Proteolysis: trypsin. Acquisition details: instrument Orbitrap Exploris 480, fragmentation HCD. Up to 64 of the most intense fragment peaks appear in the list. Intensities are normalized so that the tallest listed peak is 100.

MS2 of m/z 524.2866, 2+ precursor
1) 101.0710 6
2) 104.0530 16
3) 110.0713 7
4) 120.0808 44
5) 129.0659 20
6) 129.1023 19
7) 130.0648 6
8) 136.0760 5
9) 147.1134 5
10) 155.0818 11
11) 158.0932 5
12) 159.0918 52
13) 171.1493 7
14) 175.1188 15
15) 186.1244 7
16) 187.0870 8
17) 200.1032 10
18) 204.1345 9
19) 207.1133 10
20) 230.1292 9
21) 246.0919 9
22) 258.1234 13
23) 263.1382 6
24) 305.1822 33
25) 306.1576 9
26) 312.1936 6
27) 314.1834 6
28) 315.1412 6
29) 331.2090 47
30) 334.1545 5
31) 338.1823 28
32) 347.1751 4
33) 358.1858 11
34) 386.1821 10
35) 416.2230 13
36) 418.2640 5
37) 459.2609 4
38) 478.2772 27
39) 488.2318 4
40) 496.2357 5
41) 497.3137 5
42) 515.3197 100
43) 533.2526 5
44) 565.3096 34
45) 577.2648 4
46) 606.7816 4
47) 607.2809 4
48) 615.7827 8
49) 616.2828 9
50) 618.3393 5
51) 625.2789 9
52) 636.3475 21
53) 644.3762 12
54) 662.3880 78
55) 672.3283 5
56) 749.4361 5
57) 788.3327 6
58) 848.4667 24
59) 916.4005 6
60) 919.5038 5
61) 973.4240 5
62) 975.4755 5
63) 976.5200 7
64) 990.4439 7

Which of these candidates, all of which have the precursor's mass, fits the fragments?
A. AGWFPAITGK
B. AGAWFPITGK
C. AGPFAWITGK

B: AGAWFPITGK. Series b and y, matched ions: 8 for A, 13 for B and 7 for C.

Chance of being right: 0.99
Assigned peaks: 147.1134 is y1 | 204.1345 is y2 | 305.1822 is y3 | 418.2640 is y4 | 515.3197 is y5 | 662.3880 is y6 | 848.4667 is y7 | 919.5038 is y8 | 976.5200 is y9 | 129.0659 is b2 | 200.1032 is b3 | 386.1821 is b4 | 533.2526 is b5 | 129.1023 is y1-H2O | 186.1244 is y2-H2O | 497.3137 is y5-H2O | 644.3762 is y6-H2O | 416.2230 is y7-NH3^2 | 101.0710 is a2 | 358.1858 is a4 | 230.1292 is internal AW-CO | 258.1234 is internal AW | 306.1576 is internal WF-CO | 312.1936 is internal PIT | 334.1545 is internal WF | 459.2609 is internal FPIT | 120.0808 is F immonium | 159.0918 is W immonium
Another precursor seems to contribute: MNLHEYQGKEILASFGVR (4+, m/z 523.77): 175.1188 is y1 | 246.0919 is b2 | 331.2090 is y3 | 478.2772 is y4 | 496.2357 is b4 | 565.3096 is y5 | 625.2789 is b5 | 636.3475 is y6 | 749.4361 is y7 | 916.4005 is b7 | 973.4240 is b8